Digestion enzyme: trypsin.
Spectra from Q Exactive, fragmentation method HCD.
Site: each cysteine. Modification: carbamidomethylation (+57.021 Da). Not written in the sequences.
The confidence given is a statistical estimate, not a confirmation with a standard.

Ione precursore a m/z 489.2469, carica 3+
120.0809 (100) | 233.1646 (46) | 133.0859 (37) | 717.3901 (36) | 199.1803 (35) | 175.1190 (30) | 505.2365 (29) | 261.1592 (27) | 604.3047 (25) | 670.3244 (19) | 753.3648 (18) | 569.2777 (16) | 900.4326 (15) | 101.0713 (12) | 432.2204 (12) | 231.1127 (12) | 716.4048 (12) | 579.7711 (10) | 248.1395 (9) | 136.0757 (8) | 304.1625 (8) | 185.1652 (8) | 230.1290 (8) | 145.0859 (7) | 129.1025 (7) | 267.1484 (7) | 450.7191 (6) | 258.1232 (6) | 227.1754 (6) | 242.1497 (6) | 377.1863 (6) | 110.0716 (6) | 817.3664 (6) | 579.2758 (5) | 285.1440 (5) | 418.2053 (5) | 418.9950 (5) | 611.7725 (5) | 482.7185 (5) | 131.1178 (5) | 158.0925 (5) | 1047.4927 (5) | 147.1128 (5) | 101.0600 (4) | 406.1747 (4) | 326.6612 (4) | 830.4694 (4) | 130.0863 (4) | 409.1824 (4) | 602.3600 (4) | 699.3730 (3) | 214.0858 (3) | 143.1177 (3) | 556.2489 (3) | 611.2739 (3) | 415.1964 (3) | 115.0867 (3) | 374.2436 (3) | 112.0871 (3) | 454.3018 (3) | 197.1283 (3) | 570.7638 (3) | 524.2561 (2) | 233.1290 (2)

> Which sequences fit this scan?
LLQFFM[Oxidation]THQER
Match confidence: 0.99

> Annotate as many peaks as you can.
120.0809: immonium F, 199.1803: a2, 175.1190: y1, 670.3244: y5, 753.3648: y6-CH4SO, 569.2777: y4, 900.4326: y7-CH4SO, 101.0713: immonium Q, 432.2204: y3, 304.1625: y2, 450.7191: y7-CH4SO^2, 227.1754: b2, 377.1863: y6-CH4SO^2, 110.0716: immonium H, 817.3664: y6, 285.1440: y4^2, 611.7725: y9-NH3^2, 482.7185: y7^2, 158.0925: y1-NH3, 326.6612: y5-H2O^2, 409.1824: y6^2, 556.2489: y8^2, 611.2739: y9-H2O^2, 415.1964: y3-NH3, 112.0871: immonium R-NH3, 524.2561: y8-CH4SO^2

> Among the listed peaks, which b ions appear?
b2.

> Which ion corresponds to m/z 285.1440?
That's y4^2 at m/z 285.1440, in other words the last 4 residues (HQER), charge 2+.

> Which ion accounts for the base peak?
m/z 120.0809: immonium F, the immonium ion of phenylalanine.

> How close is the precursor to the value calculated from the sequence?
With a calculated m/z of 489.2467, the error comes to +0.3 ppm.